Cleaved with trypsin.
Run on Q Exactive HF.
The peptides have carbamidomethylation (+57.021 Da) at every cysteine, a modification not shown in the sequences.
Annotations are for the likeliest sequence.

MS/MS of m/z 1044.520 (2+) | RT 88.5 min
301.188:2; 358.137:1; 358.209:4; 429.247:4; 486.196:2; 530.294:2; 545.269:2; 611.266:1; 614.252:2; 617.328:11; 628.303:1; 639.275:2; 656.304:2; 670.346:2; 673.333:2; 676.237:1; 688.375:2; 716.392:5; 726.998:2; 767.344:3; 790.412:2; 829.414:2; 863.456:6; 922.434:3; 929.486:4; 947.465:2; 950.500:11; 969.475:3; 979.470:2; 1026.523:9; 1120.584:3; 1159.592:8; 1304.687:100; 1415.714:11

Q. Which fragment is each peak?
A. y3 at 301.188; internal GGQD at 358.137; y4 at 358.209; y5 at 429.247; y6 at 530.294; y7 at 617.328; a7 at 628.303; b7-17 at 639.275; b7 at 656.304; y8 at 716.392; y17-18^2+ at 829.414; y9 at 863.456; y10 at 950.500; y14 at 1304.687; y15-17 at 1415.714

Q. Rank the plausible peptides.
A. AVGGQDQQPSGLSFVSTAGPGK
Reliability: 99%

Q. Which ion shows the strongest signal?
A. Ion: y14. m/z: 1304.687. Corresponds to the last 14 residues (PSGLSFVSTAGPGK), charge 1+.

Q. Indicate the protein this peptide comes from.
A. NUC153 domain-containing protein (BN1205_018380, V4ZM93, Toxoplasma gondii), residues 958 to 979.